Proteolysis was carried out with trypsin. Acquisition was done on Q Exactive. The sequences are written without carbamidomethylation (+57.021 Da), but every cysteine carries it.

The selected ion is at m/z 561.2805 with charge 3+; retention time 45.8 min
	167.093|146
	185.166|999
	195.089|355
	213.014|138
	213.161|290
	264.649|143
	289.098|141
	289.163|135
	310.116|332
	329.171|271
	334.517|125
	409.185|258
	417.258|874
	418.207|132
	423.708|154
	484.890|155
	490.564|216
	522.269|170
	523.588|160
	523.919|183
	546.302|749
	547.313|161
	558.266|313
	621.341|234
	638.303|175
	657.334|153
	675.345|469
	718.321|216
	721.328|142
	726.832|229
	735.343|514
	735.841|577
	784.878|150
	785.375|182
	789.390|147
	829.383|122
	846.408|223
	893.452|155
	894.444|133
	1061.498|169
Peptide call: IVGHDVTNGNEEGGRK
Match probability: 99%
Formula: C68H112N24O26
Calculated monoisotopic mass: 1680.8180 Da
Mass error: +1.0 ppm
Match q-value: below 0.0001
Measured neutral mass: 1680.820 Da
Marked peaks:
	167.093|146 (int GH-CO)
	185.166|999 (a2+)
	195.089|355 (int GH)
	213.014|138 (?)
	213.161|290 (b2+)
	264.649|143 (y5-H2O++)
	289.098|141 (?)
	289.163|135 (?)
	310.116|332 (int GHD)
	329.171|271 (y6-H2O++)
	334.517|125 (?)
	409.185|258 (int VGHD)
	417.258|874 (y4+)
	418.207|132 (?)
	423.708|154 (y8++)
	484.890|155 (?)
	490.564|216 (y14+++)
	522.269|170 (b5+)
	523.588|160 (y15+++)
	523.919|183 (y15+++ isotope)
	546.302|749 (y5+)
	547.313|161 (?)
	558.266|313 (?)
	621.341|234 (b6+)
	638.303|175 (y12++)
	657.334|153 (y6-H2O+)
	675.345|469 (y6+)
	718.321|216 (?)
	721.328|142 (?)
	726.832|229 (y14-NH3++)
	735.343|514 (y14++)
	735.841|577 (y14++ isotope)
	784.878|150 (y15++)
	785.375|182 (y15++ isotope)
	789.390|147 (y7+)
	829.383|122 (y8-NH3+)
	846.408|223 (y8+)
	893.452|155 (b9+)
	894.444|133 (?)
	1061.498|169 (y10+)